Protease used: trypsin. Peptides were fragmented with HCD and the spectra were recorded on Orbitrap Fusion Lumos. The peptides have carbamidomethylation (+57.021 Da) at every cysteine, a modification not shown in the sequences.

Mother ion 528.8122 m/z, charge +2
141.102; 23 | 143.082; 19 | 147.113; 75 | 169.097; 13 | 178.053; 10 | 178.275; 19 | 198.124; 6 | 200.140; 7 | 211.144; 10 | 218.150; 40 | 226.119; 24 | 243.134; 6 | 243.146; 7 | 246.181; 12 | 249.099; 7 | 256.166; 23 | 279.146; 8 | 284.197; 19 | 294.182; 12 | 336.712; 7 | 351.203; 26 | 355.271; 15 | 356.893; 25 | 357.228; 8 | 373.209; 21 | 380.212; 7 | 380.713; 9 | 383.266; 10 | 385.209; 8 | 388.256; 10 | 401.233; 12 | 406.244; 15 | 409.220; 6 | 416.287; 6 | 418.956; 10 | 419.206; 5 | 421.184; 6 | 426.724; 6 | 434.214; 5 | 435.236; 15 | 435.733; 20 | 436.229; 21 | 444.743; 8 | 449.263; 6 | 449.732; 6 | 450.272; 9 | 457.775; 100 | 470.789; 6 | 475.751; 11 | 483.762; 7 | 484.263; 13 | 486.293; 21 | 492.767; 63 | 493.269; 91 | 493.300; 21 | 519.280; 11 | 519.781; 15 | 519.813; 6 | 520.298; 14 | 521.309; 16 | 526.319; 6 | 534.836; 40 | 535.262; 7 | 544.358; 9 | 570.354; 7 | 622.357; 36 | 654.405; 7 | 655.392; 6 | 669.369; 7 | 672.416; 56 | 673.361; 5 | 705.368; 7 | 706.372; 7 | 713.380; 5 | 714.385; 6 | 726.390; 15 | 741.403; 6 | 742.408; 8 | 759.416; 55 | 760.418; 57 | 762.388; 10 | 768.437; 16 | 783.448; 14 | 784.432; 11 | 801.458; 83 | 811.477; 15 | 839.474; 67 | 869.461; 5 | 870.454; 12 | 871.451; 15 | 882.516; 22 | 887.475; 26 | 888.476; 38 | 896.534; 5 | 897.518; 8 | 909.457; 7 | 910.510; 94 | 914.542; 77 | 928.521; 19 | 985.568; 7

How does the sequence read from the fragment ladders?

In neutral form, the 2+ precursor at m/z 528.8122 has a mass of 1055.610 Da.

y series from the C-terminal end, starting value H2O + H+ (19.018):
y1 147.113: +128.095 = K
y2 218.150: +71.037 = A
y4 388.256: +170.106 = a gap that could be A + V, or G + L/I
y5 544.358: +156.102 = R
y6 672.416: +128.058 = Q
y7 801.458: +129.042 = E
y8 914.542: +113.084 = L/I
Delta mass, final y ion to intact peptide (MH+): 142.08 = a mass that would fit A + A

With a proton (1.007) as the starting point, the b ladder from the N-terminus reads:
b2 143.082: +142.075 = a mass that would fit A + A
b3 256.166: +113.084 = L/I
b4 385.209: +129.043 = E
b6 669.369: +284.160 = a gap that could be Q + R
b7 726.390: +57.021 = G
b8 839.474: +113.084 = L/I
b9 910.510: +71.036 = A
The gap from the last b ion to the whole peptide (MH+, less water) is 128.10, which corresponds to K

Reading, N- to C-terminus: [142.075]LEQRGLAK (unresolved stretches are given as masses). Each L may be isoleucine.

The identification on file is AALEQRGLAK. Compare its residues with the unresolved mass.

142.075 Da is AA, whose residues add up to 142.074.
Total: 1055.609 Da calculated, 1055.610 Da from the precursor.

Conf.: 0.99
Assignments: 147.113 -> y1 +K | 218.150 -> y2 +A | 388.256 -> y4 +GL | 544.358 -> y5 +R | 672.416 -> y6 +Q | 336.712 -> y6^2 | 801.458 -> y7 +E | 401.233 -> y7^2 | 914.542 -> y8 +L | 457.775 -> y8^2 | 143.082 -> b2 +AA | 256.166 -> b3 +L | 385.209 -> b4 +E | 669.369 -> b6 +QR | 726.390 -> b7 +G | 839.474 -> b8 +L | 910.510 -> b9 +A | 200.140 -> y2-H2O | 655.392 -> y6-NH3 | 783.448 -> y7-H2O | 784.432 -> y7-NH3 | 896.534 -> y8-H2O | 897.518 -> y8-NH3 | 449.263 -> y8-NH3^2 | 811.477 -> a8 | 882.516 -> a9 | 520.298 -> parent-NH3^2 | 243.134 -> int(LE)